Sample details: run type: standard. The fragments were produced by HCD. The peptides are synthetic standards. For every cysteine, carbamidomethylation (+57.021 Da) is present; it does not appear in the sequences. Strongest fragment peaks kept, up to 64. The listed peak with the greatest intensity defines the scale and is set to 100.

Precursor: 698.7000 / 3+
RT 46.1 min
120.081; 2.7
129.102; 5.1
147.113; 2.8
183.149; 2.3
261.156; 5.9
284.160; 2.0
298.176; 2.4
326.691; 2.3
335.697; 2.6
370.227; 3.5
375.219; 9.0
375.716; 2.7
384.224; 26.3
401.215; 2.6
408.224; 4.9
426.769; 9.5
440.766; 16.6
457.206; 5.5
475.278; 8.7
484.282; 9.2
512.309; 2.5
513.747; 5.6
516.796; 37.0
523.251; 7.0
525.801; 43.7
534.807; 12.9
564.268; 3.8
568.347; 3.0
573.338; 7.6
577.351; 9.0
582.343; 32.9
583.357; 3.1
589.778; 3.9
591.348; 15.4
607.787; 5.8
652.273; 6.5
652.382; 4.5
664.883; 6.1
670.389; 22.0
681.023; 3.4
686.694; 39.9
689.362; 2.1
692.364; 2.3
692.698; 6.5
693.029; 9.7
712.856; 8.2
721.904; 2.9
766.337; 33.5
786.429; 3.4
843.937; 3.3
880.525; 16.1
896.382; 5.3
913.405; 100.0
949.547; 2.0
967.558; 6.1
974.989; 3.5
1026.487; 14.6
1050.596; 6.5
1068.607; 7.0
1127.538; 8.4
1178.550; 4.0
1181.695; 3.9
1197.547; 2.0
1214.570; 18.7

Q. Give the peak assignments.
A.
y1: 147.113
y2: 261.156
y3: 408.224
y4: 523.251
y6: 766.337
y7: 913.405
y7 2+: 457.206
y8: 1026.487
y8 2+: 513.747
y9: 1127.538
y9 2+: 564.268
y10: 1214.570
y10 2+: 607.787
y12 2+: 712.856
b6: 583.357
b7: 670.389
b7 2+: 335.697
b8 2+: 384.224
b9: 880.525
b9 2+: 440.766
b10: 967.558
b10 2+: 484.282
b11: 1068.607
b11 2+: 534.807
b12: 1181.695
b12 2+: 591.348
b13 2+: 664.883
b14 2+: 721.904
b15 2+: 786.429
b16 2+: 843.937
y1-H2O: 129.102
y7-NH3: 896.382
y10-NH3: 1197.547
b7-H2O: 652.382
b7-H2O 2+: 326.691
b8-H2O 2+: 375.219
b10-H2O: 949.547
b10-H2O 2+: 475.278
b11-H2O: 1050.596
b11-H2O 2+: 525.801
b12-H2O 2+: 582.343
precursor-H2O 3+: 692.698
precursor-NH3 3+: 693.029
internal-SPI: 298.176
internal-KNAS: 401.215
internal-PISTL: 512.309
F immonium: 120.081

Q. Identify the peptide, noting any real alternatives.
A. IGVKNASPISTLFNEDFNK
ID confidence: 0.99

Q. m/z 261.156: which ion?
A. The identity of the m/z 261.156 peak is y2: the last 2 residues (NK), charge 1+.

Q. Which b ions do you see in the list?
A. b6, b7, b8, b9, b10, b11, b12, b13, b14, b15 and b16.

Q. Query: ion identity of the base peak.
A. Identity of m/z 913.405: y7 - the last 7 residues (FNEDFNK), charge 1+.